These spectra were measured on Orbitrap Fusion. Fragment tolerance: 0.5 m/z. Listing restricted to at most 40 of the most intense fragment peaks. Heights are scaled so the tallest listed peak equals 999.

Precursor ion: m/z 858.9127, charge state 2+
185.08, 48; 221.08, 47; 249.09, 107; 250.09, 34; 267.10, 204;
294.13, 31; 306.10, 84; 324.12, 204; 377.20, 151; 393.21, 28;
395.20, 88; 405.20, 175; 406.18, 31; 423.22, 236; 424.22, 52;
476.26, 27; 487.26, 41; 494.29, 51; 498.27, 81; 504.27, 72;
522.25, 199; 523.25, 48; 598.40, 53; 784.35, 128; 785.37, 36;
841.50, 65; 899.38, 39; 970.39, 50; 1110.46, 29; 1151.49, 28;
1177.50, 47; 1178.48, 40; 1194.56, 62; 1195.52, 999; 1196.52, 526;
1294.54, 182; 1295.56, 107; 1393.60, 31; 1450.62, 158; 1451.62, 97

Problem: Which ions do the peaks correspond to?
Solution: 185.08 y1, 498.27 y4, 784.35 y7, 899.38 y8, 970.39 y9, 1195.52 y11, 598.40 y11²⁺, 1294.54 y12, 1393.60 y13, 1450.62 y14, 267.10 b2, 324.12 b3, 423.22 b4, 522.25 b5, 1177.50 y11-H2O, 249.09 b2-H2O, 306.10 b3-H2O, 405.20 b4-H2O, 504.27 b5-H2O, 395.20 a4, 494.29 a5, 424.22 b4 isotope, 523.25 b5 isotope, 785.37 y7 isotope, 1196.52 y11 isotope, 1295.56 y12 isotope, 1451.62 y14 isotope

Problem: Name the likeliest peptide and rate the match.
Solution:
* EHGVVPQADNATPSER[Label:13C(6)15N(4)], confident

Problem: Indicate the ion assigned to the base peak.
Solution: The ion y11 accounts for m/z 1195.52: the last 11 residues (PQADNATPSER), charge 1+.

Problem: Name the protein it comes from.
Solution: DnaJ homolog subfamily C member 2 (DNAJC2, Q99543), residues 528 to 543.